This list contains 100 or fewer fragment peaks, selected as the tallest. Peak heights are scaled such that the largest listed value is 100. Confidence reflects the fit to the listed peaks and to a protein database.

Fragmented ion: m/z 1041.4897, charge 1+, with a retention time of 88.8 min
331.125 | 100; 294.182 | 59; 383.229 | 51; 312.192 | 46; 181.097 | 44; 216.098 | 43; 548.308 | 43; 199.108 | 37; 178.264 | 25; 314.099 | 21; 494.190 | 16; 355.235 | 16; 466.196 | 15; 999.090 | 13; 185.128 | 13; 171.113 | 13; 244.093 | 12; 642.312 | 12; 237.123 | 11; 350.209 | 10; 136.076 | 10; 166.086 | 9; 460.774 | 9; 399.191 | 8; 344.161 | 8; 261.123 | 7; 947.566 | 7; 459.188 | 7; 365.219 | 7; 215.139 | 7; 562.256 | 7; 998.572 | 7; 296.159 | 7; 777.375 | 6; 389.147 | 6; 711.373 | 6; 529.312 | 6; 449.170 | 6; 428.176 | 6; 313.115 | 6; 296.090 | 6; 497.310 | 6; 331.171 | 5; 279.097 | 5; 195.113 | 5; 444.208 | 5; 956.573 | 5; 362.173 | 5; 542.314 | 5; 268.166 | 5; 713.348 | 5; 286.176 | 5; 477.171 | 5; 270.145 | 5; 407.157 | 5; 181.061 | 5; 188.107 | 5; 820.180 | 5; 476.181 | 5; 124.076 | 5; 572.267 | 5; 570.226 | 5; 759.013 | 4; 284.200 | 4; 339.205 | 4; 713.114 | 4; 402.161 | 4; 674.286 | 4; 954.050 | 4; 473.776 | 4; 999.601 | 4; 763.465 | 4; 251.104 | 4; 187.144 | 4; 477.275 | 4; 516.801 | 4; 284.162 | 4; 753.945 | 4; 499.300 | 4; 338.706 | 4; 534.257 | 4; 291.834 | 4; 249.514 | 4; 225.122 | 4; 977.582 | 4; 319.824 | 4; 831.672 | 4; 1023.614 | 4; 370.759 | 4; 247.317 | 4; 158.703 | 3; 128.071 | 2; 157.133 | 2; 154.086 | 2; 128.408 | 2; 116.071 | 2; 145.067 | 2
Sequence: SQDYPTLAF, 99%
PTMs: none; Mass error: +0.9 ppm; Intensity explained: 46%; Protein match: Nucleolar GTP-binding protein 2 (GNL2, Q13823); Species: Homo sapiens
Interpreted peaks:
136.076  imm(Y)
166.086  y1
216.098  b2
237.123  y2
268.166  TLA-18 internal
286.176  TLA internal
294.182  PTL-18 internal
312.192  PTL internal
331.125  b3
344.161  YPT-18 internal
350.209  y3
362.173  YPT internal
383.229  PTLA internal
407.157  QDY internal
466.196  a4
476.181  b4-18
494.190  b4
548.308  y5
674.286  b6-18
711.373  y6

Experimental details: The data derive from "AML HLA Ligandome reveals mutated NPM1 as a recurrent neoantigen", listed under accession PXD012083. Sample origin: Homo sapiens. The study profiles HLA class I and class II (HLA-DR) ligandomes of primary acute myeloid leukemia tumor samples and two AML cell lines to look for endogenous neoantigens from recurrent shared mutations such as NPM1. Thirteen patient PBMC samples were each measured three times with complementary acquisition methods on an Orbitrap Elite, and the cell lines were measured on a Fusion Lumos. Cell lysis, HLA class I capture with W6/32 or HLA-DR capture with L243 on Protein A Sepharose, acetic acid elution, MWCO filtration, C18 StageTip desalting; nanoLC-MS/MS on in-house C18 columns, Orbitrap Elite (patients) or Fusion Lumos (cell lines). The sample: clinical group: acute myeloid leukemia; extract: HLA-bound peptides (immunoprecipitation). Keep in mind that nobody digested this sample with a protease before measuring it. Which fragmentation method? HCD.